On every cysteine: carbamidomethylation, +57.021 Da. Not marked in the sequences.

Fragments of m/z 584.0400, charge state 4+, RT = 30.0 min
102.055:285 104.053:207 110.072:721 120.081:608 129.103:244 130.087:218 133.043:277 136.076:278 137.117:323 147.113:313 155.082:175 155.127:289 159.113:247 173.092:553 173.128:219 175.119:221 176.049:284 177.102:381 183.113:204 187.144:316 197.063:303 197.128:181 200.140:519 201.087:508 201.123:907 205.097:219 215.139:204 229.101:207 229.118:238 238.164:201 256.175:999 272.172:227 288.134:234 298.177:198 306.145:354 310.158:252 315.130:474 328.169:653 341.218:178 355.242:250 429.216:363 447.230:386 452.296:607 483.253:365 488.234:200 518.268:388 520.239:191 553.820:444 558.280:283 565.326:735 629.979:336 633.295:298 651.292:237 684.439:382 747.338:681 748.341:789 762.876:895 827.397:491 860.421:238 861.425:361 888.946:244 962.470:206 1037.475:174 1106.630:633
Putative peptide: AENIQSGTCQHPTSHVSLLPR isolated at M+1
Certainty: 0.60
Also possible: AENIQ[+0.9840]SGTCQHPTSHVSLLPR (confidence 0.25); another sequence or form (confidence 0.15)
Taxon: Homo sapiens
Peak annotations for the first candidate: {"immonium H": 110.072, "y(10)": 1106.630, "a(2)": 173.092, "b(2)": 201.087, "b(3)": 315.130, "y(10)^2": 553.820, "y(6)": 684.439, "immonium E": 102.055, "immonium C(cam)": 133.043, "y(16)^2": 888.946, "y(2)": 272.172, "y(1)": 175.119}

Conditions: Sample origin: Homo sapiens. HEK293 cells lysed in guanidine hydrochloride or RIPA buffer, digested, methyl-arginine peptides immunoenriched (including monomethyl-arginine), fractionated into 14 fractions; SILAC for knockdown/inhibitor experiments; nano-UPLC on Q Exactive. Sample conditions: strain: HEK293; material: cells; extract: total proteome; method: SILAC labelling; fraction: 10. The digesting enzyme was trypsin. Fragmentation technique: HCD.